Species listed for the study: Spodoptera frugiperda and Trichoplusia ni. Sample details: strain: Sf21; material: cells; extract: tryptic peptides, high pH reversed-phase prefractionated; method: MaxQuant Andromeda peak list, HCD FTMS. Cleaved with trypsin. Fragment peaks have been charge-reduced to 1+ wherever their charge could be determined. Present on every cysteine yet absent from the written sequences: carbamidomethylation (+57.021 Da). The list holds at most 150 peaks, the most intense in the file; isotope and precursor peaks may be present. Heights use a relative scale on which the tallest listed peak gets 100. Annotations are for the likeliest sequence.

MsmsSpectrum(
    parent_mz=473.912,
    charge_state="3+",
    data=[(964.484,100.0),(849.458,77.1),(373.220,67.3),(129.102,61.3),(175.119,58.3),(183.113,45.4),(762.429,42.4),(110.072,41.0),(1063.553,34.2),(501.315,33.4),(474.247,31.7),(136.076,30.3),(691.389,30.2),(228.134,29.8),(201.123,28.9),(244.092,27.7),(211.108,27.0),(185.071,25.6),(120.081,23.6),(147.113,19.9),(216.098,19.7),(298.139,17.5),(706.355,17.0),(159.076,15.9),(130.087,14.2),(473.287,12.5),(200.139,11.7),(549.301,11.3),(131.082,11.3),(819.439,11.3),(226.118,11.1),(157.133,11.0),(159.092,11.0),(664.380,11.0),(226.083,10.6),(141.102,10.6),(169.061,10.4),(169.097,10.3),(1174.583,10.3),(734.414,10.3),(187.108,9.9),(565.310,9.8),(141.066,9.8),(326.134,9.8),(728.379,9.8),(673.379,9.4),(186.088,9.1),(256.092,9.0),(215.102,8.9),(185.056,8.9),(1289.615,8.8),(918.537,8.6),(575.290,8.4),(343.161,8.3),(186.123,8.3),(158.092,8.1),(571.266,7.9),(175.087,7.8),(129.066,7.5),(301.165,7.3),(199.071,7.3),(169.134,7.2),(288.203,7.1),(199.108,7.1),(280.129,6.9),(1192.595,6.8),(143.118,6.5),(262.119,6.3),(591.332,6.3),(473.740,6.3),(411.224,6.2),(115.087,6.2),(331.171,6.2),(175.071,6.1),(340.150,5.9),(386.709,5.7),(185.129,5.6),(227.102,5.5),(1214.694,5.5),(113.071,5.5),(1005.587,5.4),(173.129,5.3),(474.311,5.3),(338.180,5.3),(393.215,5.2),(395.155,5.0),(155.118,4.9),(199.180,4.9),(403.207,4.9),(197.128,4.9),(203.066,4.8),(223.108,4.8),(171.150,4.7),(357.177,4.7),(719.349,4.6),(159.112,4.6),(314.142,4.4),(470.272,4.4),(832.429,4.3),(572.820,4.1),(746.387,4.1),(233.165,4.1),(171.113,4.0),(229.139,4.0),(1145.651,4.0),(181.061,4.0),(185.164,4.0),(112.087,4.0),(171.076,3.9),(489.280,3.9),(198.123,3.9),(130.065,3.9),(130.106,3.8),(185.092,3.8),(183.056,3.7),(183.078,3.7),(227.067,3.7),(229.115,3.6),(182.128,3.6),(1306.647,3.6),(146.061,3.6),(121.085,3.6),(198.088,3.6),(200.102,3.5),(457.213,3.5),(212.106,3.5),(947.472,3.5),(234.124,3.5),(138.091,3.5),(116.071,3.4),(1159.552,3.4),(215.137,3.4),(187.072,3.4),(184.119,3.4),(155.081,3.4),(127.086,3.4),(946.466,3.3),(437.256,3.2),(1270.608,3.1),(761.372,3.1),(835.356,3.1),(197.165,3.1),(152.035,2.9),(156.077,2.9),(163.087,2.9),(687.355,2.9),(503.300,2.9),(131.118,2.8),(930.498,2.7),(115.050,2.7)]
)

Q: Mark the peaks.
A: 964.484 = y8; 849.458 = y7; 373.220 = y3; 175.119 = y1; 762.429 = y6; 1063.553 = y9; 501.315 = y4; 691.389 = y5; 228.134 = b2; 244.092 = int. NE; 211.108 = b2-NH3; 216.098 = int. NE-CO; 159.076 = int. SA; 200.139 = a2; 131.082 = int. SA-CO; 159.092 = imm. W; 226.083 = int. NE-H2O; 1174.583 = y10-H2O; 187.108 = int. VD-CO; 141.066 = int. SA-H2O; 673.379 = y5-H2O; 215.102 = int. VD; 185.056 = int. DS-H2O; 1289.615 = y11-NH3; 343.161 = int. NEV; 158.092 = y1-NH3; 571.266 = b5; 199.108 = int. PT; 1192.595 = y10; 262.119 = int. AW(kyn); 175.071 = int. DS-CO; 340.150 = b3-NH3; 203.066 = int. DS; 357.177 = b3; 832.429 = y7-NH3; 171.113 = int. PT-CO; 229.139 = b2 isotope; 112.087 = imm. R-NH3; 1306.647 = y11; 947.472 = y8-H2O isotope; 234.124 = int. AW(kyn)-CO; 946.466 = y8-H2O

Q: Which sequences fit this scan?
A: LNEVDSAW(kyn)KPTR
ID confidence: 90%

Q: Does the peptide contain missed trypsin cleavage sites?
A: Missed sites: 0.